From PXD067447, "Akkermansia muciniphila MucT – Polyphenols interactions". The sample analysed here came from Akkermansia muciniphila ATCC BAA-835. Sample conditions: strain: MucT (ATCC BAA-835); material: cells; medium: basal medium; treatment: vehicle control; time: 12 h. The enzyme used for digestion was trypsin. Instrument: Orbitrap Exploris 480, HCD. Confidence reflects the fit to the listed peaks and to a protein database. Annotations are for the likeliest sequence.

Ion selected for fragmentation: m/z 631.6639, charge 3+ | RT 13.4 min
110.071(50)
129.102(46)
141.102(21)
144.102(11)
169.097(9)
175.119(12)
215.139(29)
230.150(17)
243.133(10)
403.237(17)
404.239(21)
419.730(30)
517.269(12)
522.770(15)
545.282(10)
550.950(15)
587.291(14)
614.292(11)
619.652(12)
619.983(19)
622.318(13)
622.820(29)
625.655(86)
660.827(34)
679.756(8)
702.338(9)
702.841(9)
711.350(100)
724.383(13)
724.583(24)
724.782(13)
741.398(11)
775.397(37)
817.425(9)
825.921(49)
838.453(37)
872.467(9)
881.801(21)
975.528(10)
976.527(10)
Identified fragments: [(175.119, "y1 +R"), (522.770, "y9(2+)"), (587.291, "y10(2+) +E"), (660.827, "y11(2+) +F"), (711.350, "y12(2+) +T"), (775.397, "y13(2+) +K"), (517.269, "y13(3+)"), (825.921, "y14(2+) +T"), (550.950, "y14(3+)"), (243.133, "b2 +EL"), (702.338, "y12-H2O(2+)"), (702.841, "y12-NH3(2+)"), (215.139, "a2"), (625.655, "p-H2O(3+)"), (141.102, "int(PA-CO)"), (169.097, "int(PA)"), (230.150, "int(TK)"), (110.071, "imm H")]
Rank 1: ELTKTFETYHRGPASR (90%)
Mods: none; Molecular formula: C83H129N25O26; Monoisotopic mass: 1891.9541 Da; Bonds covered: 7 of 15; Observed mass: 1891.970 Da; Order taken from the database: E1-L2, T8-S15